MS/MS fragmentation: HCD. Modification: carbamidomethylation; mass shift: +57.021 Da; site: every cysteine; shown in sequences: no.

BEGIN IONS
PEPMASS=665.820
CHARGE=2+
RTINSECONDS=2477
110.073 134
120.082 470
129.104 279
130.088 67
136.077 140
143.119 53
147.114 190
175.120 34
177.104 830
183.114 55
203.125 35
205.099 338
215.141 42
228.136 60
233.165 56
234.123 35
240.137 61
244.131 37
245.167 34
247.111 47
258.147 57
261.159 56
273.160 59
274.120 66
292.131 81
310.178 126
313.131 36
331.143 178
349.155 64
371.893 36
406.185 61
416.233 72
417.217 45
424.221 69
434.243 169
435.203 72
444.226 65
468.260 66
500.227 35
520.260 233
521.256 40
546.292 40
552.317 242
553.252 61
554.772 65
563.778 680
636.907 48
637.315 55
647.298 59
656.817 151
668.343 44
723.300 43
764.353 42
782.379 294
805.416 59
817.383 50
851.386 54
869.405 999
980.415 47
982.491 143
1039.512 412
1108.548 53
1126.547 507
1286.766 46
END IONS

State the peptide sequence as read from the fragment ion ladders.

For the precursor at m/z 665.820 in charge state 2+, the neutral mass is 1329.625 Da.

y ladder from the C-terminus, baseline water + proton = 19.018:
y1 147.114: +128.096 = K
y2 310.178: +163.064 = Y
y3 424.221: +114.043 = N
y4 552.317: +128.096 = K
y6 782.379: +230.062 = tentatively D + D
y7 869.405: +87.026 = S
y8 982.491: +113.086 = L/I
y9 1039.512: +57.021 = G
y10 1126.547: +87.035 = S
Beyond the last y ion, up to the whole peptide (MH+): 204.09 = possibly F + G (order not shown)

b series (read from the N-terminus; start 1.007, a proton):
b2 205.099: +204.092 = possibly F + G (order not shown)
b3 292.131: +87.032 = S
b4 349.155: +57.024 = G

Combined: <gap 204.092>SGLS<gap 230.062>KNYK. These steps give only the mass of each gap. I and L are not distinguished.

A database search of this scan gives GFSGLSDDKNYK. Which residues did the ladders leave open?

- GF: calculated 204.090, observed 204.092
- DD: calculated 230.054, observed 230.062
Calculated mass 1329.620 Da; observed 1329.625 Da.

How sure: 99%
Annotation: 147.114: y1 | 310.178: y2 | 424.221: y3 | 552.317: y4 | 782.379: y6 | 869.405: y7 | 435.203: y7 2+ | 982.491: y8 | 1039.512: y9 | 520.260: y9 2+ | 1126.547: y10 | 563.778: y10 2+ | 637.315: y11 2+ | 205.099: b2 | 292.131: b3 | 349.155: b4 | 129.104: y1-H2O | 130.088: y1-NH3 | 764.353: y6-H2O | 851.386: y7-H2O | 1108.548: y10-H2O | 554.772: y10-H2O 2+ | 274.120: b3-H2O | 331.143: b4-H2O | 444.226: b5-H2O | 177.104: a2 | 656.817: parent-H2O 2+ | 240.137: internal SGL-H2O | 244.131: internal DK | 258.147: internal SGL | 120.082: imm. F | 136.077: imm. Y